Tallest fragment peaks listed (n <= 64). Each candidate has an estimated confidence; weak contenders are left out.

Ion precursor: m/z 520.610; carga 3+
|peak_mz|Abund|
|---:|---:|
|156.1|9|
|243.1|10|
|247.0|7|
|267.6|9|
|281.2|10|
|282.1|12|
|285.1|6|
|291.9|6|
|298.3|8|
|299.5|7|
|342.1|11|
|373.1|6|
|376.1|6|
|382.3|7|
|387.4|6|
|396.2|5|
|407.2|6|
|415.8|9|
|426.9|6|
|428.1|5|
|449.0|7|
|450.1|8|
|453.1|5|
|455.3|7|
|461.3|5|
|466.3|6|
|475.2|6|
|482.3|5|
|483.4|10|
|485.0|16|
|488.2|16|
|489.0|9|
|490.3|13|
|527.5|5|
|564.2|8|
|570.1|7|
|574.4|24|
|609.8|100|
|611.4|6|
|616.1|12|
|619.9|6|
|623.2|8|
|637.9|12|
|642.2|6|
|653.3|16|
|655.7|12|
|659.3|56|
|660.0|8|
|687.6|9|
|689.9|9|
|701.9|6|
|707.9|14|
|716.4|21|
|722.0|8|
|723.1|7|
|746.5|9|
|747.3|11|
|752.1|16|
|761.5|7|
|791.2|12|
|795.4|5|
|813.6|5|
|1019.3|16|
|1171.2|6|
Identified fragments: b2 = 243.1, b3 = 342.1, y10++ = 574.4, y11++ = 609.8, y5 = 653.3, y12++ = 659.3, y13++ = 716.4, y6 = 752.1, y9 = 1019.3
Candidate sequences:
1) [+57.0215]-ANVAKPGLVDDFEK 0.80
Measured neutral mass: 1558.808 Da

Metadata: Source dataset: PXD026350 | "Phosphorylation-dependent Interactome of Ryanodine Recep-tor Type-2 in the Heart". Organism of origin: Mus musculus. Conditions of this sample: material: heart ventricle lysate. For digestion, trypsin was used. Run on LTQ Orbitrap Discovery, fragmented with CID. The fragment scans are low resolution (about ±0.5 m/z).